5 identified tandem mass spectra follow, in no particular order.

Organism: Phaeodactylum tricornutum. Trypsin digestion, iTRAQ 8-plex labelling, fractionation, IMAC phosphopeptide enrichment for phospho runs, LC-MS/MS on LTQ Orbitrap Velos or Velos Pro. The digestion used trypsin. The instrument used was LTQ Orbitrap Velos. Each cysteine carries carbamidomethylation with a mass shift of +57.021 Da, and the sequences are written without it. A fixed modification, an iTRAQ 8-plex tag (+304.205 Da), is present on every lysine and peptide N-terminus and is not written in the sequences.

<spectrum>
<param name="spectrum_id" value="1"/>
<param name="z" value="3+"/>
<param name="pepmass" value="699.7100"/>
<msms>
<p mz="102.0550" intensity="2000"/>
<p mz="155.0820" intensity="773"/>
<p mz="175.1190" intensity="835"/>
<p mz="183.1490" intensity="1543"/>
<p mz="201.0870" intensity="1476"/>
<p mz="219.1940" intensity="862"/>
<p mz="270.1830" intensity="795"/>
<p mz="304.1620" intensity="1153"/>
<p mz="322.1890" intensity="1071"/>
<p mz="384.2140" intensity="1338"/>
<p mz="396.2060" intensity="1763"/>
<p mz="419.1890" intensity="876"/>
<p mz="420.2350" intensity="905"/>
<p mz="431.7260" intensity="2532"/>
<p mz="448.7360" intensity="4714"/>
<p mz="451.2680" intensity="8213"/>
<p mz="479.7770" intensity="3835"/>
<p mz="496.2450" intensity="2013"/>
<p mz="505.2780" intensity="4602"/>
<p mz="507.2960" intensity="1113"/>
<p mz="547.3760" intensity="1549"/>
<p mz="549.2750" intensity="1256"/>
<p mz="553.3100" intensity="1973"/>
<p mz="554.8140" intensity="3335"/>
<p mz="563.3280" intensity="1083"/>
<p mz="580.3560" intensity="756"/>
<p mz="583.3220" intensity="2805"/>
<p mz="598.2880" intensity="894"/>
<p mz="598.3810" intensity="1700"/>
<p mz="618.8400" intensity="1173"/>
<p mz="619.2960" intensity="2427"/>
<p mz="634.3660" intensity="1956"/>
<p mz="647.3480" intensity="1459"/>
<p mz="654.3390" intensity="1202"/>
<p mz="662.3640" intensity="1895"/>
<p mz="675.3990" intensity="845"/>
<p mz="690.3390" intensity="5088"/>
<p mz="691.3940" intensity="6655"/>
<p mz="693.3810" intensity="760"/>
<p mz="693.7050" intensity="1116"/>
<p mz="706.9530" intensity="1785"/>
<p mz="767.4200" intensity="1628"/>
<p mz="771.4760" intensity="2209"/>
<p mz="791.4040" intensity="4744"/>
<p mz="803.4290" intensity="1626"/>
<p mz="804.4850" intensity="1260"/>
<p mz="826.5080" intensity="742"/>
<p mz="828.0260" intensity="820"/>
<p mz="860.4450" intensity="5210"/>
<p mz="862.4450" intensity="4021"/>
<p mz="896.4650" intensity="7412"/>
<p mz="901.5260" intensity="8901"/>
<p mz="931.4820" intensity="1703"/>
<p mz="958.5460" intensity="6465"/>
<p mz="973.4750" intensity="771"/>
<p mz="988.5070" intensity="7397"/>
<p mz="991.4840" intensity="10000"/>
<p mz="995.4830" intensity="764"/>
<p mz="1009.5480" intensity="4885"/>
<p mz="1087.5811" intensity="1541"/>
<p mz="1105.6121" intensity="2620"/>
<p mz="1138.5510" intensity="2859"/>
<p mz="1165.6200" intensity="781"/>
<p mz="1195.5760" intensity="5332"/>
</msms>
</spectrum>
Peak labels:
175.1190  y1
322.1890  y2
563.3280  y4
634.3660  y5
691.3940  y6
901.5260  y8
451.2680  y8 2+
958.5460  y9
479.7770  y9 2+
1105.6121  y10
553.3100  y10 2+
420.2350  b1
549.2750  b2
662.3640  b3
791.4040  b4
862.4450  b5
991.4840  b6
1138.5510  b7
1195.5760  b8
973.4750  b6-H2O
155.0820  internal-GP
201.0870  internal-EA
102.0550  Imm-E
Sequence: DELEAEFGPIGAQIFR as its M+1 isotope, probability 0.99

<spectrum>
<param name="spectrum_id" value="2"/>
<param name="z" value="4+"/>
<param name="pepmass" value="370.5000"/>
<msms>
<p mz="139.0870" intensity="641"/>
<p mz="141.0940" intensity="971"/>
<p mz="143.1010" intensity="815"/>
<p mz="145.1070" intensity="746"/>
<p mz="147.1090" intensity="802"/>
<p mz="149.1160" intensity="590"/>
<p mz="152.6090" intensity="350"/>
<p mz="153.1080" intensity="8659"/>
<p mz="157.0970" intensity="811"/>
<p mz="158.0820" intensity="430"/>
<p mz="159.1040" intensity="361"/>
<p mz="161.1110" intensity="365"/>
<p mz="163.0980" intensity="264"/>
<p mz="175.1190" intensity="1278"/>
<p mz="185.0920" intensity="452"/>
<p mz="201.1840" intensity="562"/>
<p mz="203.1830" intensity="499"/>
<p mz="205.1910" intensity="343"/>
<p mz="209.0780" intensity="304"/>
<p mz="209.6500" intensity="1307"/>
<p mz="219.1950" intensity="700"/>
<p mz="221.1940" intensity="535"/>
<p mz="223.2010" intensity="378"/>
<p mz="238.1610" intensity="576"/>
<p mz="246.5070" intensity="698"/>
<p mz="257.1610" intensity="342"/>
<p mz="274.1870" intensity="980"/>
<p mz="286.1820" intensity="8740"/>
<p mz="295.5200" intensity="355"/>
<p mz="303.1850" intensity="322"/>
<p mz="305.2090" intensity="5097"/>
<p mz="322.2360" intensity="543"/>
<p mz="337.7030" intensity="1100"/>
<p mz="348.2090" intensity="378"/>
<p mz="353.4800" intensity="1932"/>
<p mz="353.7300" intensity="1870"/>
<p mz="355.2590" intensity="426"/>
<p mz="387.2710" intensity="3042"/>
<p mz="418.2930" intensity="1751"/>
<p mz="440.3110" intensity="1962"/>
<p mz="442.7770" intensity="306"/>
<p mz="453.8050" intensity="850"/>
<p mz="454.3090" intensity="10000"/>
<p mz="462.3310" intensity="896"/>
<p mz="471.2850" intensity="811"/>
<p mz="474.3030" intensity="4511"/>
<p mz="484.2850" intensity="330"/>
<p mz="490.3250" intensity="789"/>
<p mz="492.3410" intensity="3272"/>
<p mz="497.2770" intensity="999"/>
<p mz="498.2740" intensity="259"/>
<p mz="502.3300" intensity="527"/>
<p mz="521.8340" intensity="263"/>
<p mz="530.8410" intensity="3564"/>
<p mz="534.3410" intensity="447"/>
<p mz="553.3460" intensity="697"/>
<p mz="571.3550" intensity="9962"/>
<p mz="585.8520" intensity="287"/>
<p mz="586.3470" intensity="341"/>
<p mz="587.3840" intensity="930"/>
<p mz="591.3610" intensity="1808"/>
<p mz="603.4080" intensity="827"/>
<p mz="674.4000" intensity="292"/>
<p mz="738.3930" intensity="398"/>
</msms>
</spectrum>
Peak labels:
175.1190  y1
274.1870  y2
387.2710  y3
474.3030  y4
571.3550  y5
286.1820  y5 2+
502.3300  y6 2+
530.8410  y7 2+
418.2930  b1
454.3090  b3 2+
257.1610  y2-NH3
553.3460  y5-H2O
521.8340  y7-H2O 2+
157.0970  internal-PS-CO
185.0920  internal-PS
462.3310  internal-GK-CO
490.3250  internal-GK
587.3840  internal-GKP
Sequence: LGKPSLVR as its M+1 isotope, probability 0.99

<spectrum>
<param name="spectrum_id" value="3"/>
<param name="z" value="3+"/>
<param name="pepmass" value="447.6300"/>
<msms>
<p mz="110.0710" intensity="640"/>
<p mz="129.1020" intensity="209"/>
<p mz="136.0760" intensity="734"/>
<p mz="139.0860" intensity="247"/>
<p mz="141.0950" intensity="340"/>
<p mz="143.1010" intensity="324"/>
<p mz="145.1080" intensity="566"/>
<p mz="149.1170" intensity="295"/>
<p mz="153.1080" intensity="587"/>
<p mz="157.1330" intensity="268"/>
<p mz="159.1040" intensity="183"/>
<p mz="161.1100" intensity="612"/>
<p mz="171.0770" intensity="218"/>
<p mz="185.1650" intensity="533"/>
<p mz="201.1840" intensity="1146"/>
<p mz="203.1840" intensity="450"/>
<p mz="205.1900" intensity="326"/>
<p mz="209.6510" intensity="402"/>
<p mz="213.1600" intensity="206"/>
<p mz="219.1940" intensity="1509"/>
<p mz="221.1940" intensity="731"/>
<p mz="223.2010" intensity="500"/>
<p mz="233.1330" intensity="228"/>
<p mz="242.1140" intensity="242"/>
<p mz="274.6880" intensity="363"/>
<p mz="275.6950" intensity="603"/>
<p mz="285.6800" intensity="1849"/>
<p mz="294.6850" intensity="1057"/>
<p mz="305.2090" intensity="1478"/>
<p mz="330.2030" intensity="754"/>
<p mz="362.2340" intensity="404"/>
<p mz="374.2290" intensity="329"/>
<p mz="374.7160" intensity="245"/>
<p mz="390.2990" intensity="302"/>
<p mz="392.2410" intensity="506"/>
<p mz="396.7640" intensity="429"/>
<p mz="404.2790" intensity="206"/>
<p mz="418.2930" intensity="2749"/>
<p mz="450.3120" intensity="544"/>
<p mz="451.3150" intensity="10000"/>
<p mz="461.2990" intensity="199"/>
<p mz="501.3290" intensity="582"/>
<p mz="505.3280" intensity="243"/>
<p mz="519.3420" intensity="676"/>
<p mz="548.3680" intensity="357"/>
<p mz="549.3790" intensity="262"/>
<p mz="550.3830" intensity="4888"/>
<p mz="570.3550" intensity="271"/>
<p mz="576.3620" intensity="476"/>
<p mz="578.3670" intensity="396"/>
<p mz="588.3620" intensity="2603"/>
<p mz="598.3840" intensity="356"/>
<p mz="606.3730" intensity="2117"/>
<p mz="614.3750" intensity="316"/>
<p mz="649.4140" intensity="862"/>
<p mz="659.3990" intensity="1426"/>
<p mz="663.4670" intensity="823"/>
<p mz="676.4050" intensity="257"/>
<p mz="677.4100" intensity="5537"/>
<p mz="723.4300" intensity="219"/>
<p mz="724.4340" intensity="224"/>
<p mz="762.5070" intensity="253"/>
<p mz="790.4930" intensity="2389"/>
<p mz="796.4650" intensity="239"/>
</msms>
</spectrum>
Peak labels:
451.3150  y1
550.3830  y2
275.6950  y2 2+
663.4670  y3
418.2930  b1
519.3420  b2
606.3730  b3
677.4100  b4
790.4930  b5
501.3290  b2-H2O
588.3620  b3-H2O
659.3990  b4-H2O
390.2990  a1
649.4140  a4
185.1650  internal-LV-CO
213.1600  internal-LV
305.2090  intact tag
Sequence: ITSALVK as its M+1 isotope, probability 0.99

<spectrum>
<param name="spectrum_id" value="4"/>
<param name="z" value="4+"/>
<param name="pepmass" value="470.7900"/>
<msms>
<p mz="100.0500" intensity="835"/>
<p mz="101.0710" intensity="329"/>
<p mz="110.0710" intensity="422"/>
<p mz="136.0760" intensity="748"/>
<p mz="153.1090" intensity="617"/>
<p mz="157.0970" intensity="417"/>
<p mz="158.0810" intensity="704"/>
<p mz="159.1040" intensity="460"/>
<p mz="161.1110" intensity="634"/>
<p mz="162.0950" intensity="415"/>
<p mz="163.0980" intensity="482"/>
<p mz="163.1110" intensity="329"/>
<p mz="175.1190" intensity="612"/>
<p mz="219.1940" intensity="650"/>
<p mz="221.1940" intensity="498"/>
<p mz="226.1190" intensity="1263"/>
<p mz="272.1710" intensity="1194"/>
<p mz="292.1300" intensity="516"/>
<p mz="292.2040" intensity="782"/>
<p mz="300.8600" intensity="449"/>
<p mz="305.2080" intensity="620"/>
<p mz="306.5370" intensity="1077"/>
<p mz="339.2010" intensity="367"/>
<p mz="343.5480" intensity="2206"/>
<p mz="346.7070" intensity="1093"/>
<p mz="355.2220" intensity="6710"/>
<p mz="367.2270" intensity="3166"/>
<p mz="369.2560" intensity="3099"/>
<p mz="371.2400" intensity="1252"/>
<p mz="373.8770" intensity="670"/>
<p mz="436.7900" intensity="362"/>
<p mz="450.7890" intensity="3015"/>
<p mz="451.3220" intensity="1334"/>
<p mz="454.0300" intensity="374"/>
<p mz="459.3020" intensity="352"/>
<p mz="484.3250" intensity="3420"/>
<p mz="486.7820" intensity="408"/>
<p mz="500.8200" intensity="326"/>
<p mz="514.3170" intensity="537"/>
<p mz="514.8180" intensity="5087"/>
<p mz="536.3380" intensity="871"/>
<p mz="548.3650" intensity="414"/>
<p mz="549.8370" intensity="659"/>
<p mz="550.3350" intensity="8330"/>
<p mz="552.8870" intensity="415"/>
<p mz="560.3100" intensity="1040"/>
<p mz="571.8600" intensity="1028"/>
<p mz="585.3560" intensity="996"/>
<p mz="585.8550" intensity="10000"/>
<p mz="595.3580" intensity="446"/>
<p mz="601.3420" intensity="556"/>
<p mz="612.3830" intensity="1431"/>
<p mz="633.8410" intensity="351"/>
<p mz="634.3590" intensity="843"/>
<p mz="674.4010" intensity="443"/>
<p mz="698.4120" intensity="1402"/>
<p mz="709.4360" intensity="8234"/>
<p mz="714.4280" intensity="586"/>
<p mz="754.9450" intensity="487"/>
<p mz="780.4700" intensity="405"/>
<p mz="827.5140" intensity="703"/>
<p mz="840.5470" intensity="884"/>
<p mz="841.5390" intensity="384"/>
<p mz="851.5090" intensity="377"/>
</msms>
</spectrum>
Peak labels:
175.1190  y1
272.1710  y2
371.2400  y3
484.3250  y4
612.3830  y5
709.4360  y6
355.2220  y6 2+
780.4700  y7
851.5090  y8
369.2560  b1 2+
450.7890  b2 2+
514.8180  b3 2+
550.3350  b4 2+
585.8550  b5 2+
698.4120  b7 2+
754.9450  b8 2+
595.3580  y5-NH3
346.7070  y6-NH3 2+
226.1190  internal-PQ
292.1300  internal-YQ
339.2010  internal-PQL
101.0710  Imm-Q
136.0760  Imm-Y
Sequence: KYQAAPQLVPR as its M+1 isotope, probability 0.99

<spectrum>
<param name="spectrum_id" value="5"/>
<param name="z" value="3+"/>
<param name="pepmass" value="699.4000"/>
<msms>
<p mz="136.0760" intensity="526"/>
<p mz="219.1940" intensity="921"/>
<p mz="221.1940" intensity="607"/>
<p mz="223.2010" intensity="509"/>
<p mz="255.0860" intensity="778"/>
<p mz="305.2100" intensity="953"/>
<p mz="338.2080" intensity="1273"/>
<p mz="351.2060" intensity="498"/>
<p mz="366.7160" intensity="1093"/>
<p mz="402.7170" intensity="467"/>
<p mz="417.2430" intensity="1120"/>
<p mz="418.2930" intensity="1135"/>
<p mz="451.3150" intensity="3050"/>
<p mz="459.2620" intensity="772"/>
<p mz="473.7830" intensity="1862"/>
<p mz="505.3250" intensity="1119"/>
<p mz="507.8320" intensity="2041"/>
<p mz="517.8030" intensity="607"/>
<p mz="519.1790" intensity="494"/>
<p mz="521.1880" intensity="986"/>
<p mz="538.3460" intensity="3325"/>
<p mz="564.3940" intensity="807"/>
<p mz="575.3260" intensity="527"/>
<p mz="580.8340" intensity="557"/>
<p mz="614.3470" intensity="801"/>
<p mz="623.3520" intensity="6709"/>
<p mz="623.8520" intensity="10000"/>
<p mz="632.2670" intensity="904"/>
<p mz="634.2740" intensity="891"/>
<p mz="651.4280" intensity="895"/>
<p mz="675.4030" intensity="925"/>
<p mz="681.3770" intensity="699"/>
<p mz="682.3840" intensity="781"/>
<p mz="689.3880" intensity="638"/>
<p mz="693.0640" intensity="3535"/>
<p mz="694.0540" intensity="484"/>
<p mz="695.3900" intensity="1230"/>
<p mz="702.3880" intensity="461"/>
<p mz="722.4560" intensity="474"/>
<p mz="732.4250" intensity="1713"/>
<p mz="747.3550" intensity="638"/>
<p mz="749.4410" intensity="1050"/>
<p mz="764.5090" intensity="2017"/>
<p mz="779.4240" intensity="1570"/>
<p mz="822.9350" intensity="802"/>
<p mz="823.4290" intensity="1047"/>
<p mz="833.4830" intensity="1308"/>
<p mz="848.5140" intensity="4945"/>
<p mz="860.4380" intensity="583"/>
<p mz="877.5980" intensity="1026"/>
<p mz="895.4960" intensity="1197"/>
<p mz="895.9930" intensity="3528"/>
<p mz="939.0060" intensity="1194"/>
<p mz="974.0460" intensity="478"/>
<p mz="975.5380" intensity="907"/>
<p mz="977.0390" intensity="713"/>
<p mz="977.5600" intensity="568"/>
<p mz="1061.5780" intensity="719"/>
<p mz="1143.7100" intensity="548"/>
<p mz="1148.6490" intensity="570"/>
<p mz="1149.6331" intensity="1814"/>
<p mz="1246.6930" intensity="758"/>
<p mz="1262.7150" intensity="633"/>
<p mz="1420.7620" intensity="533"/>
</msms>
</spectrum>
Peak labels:
451.3150  y1
538.3460  y2
675.4030  y3
338.2080  y3 2+
732.4250  y4
366.7160  y4 2+
833.4830  y5
417.2430  y5 2+
473.7830  y6 2+
1061.5780  y7
580.8340  y8 2+
505.3250  b2
1149.6331  b8
1262.7150  b9
1420.7620  b11
779.4240  b12 2+
822.9350  b13 2+
693.0640  precursor-H2O 3+
305.2100  intact tag
Sequence: SLTESLVDLTGHSK as its M+1 isotope, probability 0.99